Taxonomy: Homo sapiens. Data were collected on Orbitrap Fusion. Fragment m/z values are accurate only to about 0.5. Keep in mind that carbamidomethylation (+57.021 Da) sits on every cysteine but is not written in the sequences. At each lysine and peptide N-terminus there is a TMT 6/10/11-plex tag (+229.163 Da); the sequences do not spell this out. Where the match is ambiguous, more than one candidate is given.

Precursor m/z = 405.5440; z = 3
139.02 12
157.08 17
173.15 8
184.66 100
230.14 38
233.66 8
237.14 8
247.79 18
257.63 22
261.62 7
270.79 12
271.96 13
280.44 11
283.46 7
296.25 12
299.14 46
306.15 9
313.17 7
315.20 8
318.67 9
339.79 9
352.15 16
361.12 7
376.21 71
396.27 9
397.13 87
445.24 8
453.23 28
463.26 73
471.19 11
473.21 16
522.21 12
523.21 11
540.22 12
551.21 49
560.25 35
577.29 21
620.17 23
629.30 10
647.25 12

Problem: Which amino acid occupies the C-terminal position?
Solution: Lysine [K].

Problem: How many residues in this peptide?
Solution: 7 residues in total.

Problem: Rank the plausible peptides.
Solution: S(ph)PGSNSK [secure, 99%]

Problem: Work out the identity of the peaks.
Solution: 270.79 is b4-H3PO4²⁺ | 361.12 is y5²⁺ | 376.21 is y1 | 396.27 is b2-H3PO4 | 397.13 is b1 | 445.24 is y2-H2O | 453.23 is b3-H3PO4 | 463.26 is y2 | 540.22 is b4-H3PO4 | 551.21 is b3 | 560.25 is y3-NH3 | 577.29 is y3

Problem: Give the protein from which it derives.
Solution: General transcription factor II-I (GTF2I, P78347), residues 674 to 680.

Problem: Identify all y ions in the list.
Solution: y1, y2, y3 and y5.

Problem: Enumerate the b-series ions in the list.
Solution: b1 and b3.